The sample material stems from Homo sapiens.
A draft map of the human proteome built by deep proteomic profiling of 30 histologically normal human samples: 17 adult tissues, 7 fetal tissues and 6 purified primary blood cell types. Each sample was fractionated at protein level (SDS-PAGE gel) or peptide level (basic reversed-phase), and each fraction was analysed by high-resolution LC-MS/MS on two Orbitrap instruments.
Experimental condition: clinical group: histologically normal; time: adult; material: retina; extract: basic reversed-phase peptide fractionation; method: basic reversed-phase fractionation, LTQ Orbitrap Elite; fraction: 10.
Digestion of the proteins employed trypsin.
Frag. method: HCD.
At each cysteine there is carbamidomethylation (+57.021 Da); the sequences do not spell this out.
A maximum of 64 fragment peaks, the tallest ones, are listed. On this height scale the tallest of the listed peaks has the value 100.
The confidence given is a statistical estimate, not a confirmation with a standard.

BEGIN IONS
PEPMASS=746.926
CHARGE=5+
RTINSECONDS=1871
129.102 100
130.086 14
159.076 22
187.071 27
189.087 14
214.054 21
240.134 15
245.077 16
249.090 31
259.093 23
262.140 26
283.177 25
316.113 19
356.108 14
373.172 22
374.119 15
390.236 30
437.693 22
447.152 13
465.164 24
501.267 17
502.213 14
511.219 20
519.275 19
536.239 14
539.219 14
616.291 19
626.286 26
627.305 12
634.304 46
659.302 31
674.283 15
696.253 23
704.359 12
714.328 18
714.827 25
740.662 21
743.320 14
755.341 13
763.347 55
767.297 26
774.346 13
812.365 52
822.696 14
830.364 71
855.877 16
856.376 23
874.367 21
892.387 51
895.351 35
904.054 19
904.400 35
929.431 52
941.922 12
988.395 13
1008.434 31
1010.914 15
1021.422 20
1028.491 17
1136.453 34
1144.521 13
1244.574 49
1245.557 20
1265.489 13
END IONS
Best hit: DAENHEAQLKN[Deamidated]GSLDSPGKQDTEEDEEEDEKDK [99%]
Modified residues: deamidation on N11
Chemical formula: C149H232N42O70
Protein: Nuclear migration protein nudC (NUDC, Q9Y266)
Species: Homo sapiens
Measured neutral mass: 3729.594 Da
Peak annotations: 129.102 [y1-18], 130.086 [y1-17], 159.076 [a2], 187.071 [b2], 245.077 [internal ED], 259.093 [internal EE], 262.140 [y2], 283.177 [internal PGK], 316.113 [b3], 356.108 [internal EED-18], 373.172 [y6-18(2+)], 374.119 [internal EED], 390.236 [y3], 437.693 [y7-18(2+)], 501.267 [y4-18], 502.213 [y8-18(2+)], 511.219 [y8(2+)], 519.275 [y4], 616.291 [y5-18], 626.286 [b11(2+)], 627.305 [internal PGKQDT], 634.304 [y5], 674.283 [y17(3+)], 696.253 [b6], 743.320 [parent-18(5+)], 763.347 [y6], 767.297 [b7], 812.365 [b15(2+)], 822.696 [b23(3+)], 855.877 [b16(2+)], 856.376 [b16(2+) iso1], 874.367 [y7-18], 892.387 [y7], 895.351 [b8], 904.054 [b25(3+)], 904.400 [b17(2+)], 1008.434 [b9], 1010.914 [y17(2+)], 1021.422 [y8], 1136.453 [y9], 1265.489 [y10]